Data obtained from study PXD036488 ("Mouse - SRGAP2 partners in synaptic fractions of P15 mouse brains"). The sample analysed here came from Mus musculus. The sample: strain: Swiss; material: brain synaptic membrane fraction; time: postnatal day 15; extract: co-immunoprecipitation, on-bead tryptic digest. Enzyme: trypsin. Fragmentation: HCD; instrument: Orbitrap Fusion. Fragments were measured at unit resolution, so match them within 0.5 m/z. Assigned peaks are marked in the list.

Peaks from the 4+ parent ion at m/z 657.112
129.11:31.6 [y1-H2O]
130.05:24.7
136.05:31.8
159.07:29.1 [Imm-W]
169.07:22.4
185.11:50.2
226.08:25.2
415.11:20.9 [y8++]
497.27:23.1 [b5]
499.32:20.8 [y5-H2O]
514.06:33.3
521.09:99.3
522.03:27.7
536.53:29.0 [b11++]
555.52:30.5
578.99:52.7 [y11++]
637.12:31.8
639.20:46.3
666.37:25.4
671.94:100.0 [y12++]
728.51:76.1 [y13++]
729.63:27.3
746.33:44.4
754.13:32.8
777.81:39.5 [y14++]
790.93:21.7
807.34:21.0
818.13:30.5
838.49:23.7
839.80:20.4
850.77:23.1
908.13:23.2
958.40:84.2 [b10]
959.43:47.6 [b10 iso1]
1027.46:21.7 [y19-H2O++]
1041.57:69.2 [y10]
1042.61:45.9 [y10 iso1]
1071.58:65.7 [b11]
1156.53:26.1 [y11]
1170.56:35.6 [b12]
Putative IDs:
  GRIAVGSDSDLVIWDPDALKIVSAK: very likely, 90%
Mods: none; Elemental formula: C117H193N31O37; Theoretical neutral mass: 2624.4174 Da; Intensity explained: 53%; Bonds covered: 8 of 24; Species: Mus musculus